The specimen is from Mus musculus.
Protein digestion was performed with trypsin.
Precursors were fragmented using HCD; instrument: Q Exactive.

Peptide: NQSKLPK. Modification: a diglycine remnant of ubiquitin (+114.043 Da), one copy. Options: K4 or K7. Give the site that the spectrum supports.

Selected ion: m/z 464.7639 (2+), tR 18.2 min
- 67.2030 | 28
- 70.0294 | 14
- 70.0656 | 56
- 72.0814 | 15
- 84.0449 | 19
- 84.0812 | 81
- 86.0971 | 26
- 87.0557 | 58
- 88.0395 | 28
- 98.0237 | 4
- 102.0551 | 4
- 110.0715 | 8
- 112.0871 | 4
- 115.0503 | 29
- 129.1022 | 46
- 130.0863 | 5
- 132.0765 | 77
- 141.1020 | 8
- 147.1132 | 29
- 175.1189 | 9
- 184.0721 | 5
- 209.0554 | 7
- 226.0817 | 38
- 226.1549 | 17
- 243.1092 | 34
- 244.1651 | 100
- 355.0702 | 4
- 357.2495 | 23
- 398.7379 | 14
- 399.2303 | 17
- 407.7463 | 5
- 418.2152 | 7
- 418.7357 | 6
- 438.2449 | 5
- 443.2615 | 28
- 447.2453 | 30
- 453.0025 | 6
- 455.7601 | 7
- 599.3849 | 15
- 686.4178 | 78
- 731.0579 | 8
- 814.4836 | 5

K4, not K7, is consistent with y1 at 147.1132, y2 at 244.1651 and y3 at 357.2495. Site assignment: K4 (NQSK(gg)LPK).

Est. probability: 99%
Assignments: imm. P 70.0656 | imm. Q-NH3 84.0449 | imm. K-NH3 84.0812 | imm. L/I 86.0971 | a1 87.0557 | y1-H2O 129.1022 | y1-NH3 130.0863 | y1 147.1132 | b2-NH3 226.0817 | y2-H2O 226.1549 | b2 243.1092 | y2 244.1651 | y3 357.2495 | y6-H2O(2+) 398.7379 | y6-NH3(2+) 399.2303 | y6(2+) 407.7463 | internal SK(gg)L 443.2615 | precursor-H2O(2+) 455.7601 | y4 599.3849 | y5 686.4178 | y6 814.4836